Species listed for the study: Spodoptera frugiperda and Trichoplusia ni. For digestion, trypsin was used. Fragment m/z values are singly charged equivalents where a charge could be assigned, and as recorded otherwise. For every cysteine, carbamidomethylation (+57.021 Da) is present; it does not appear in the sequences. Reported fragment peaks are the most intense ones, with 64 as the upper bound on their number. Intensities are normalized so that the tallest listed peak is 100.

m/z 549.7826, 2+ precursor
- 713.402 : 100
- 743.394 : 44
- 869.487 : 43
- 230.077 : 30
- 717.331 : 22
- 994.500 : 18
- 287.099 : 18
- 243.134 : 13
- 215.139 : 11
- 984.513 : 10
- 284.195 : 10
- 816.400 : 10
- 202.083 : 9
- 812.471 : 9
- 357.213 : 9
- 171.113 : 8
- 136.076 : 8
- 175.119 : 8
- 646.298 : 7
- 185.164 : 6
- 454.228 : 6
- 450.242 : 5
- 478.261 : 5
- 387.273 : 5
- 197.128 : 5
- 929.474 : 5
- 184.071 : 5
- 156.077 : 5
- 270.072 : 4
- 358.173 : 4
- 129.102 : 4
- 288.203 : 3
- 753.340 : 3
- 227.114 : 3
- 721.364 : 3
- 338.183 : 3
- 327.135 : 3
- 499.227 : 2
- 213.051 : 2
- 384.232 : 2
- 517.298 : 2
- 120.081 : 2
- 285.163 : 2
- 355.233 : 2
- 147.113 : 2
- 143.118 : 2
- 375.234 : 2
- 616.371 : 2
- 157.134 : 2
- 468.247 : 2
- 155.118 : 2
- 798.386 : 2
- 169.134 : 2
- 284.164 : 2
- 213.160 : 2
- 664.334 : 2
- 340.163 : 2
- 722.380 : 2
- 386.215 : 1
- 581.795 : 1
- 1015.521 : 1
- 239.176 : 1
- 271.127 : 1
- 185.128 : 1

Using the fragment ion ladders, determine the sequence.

The precursor has m/z 549.7826 and charge 2+, which gives a neutral mass of 1097.551 Da.

y ions, from the C-terminus, starting at water plus a proton (19.018):
y1 175.119: +156.101 = R
y2 288.203: +113.084 = L/I
y3 387.273: +99.070 = V
y5 713.402: +326.129 = possibly Y + Y
y6 812.471: +99.069 = V
y7 869.487: +57.016 = G
The whole peptide (MH+) lies 229.07 above the last y ion, matching a mass that would fit D + N

b ions: N-terminus first, starting mass one proton (1.007):
b2 230.077: +229.070 = a mass that would fit D + N
b3 287.099: +57.022 = G

Sequence with mass gaps: [gap 229.070]GV[gap 326.129]VLR. Mass does not tell L from I, so L stands for either.

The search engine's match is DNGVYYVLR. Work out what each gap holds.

229.070 = DN (calculated 229.070)
326.129 = YY (calculated 326.127)
Peptide mass: 1097.551 Da (calculated).

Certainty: near certain
Ion assignments: 713.402 [y5] | 869.487 [y7] | 230.077 [b2] | 287.099 [b3] | 202.083 [a2] | 812.471 [y6] | 136.076 [imm(Y)] | 175.119 [y1] | 185.164 [internal-VL-CO] | 387.273 [y3] | 270.072 [b3-NH3] | 288.203 [y2] | 327.135 [internal-YY] | 213.051 [b2-NH3] | 213.160 [internal-VL]